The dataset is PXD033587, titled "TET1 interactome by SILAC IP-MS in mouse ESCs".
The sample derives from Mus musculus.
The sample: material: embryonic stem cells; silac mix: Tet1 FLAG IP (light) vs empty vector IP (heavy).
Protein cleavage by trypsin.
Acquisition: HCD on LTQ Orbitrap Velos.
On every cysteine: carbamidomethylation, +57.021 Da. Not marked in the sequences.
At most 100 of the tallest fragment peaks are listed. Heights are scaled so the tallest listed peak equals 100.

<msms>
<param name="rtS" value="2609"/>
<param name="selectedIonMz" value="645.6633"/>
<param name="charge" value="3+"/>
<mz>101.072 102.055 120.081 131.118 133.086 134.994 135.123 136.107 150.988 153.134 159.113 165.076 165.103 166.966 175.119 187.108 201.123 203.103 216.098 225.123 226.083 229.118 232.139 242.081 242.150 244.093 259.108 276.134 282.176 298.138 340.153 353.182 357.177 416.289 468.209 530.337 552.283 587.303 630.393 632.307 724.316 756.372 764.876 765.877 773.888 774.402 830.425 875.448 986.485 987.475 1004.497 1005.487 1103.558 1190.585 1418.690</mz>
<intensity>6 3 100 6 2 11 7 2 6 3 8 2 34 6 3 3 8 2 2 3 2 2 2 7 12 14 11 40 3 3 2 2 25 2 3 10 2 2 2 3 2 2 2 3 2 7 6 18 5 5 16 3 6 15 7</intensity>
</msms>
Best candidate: FQIQDISVETEDNK[Label:13C(6)]EK[Label:13C(6)] (confidence 0.99)
Chemical formula: C70[13C]12H131N21O32; Calculated monoisotopic mass: 1933.9672 Da; Mass error: +0.5 ppm; Explained intensity: 76%; Cleavages seen: 13 of 15; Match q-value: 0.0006; Observed mass: 1933.968 Da; Stretches of unproven order: F1-Q2, E11-D12
Ion assignments: [(120.081, "imm F"), (276.134, "b2"), (357.177, "internal-IQD"), (875.448, "y7"), (1004.497, "y8"), (1190.585, "y10"), (244.093, "internal-QD"), (242.150, "internal-QI"), (259.108, "b2-NH3"), (530.337, "y4"), (159.113, "internal-SV-CO"), (201.123, "internal-IS"), (135.123, "y1-H2O"), (774.402, "y6"), (1418.690, "y12"), (101.072, "imm Q"), (1103.558, "y9"), (830.425, "y14++"), (987.475, "y8-NH3"), (986.485, "y8-H2O"), (102.055, "imm E"), (187.108, "internal-SV"), (153.134, "y1"), (282.176, "y2"), (632.307, "b5"), (764.876, "y13-H2O++"), (229.118, "internal-DI"), (216.098, "internal-QD-CO"), (552.283, "y9++"), (773.888, "y13++"), (416.289, "y3"), (136.107, "y1-NH3")]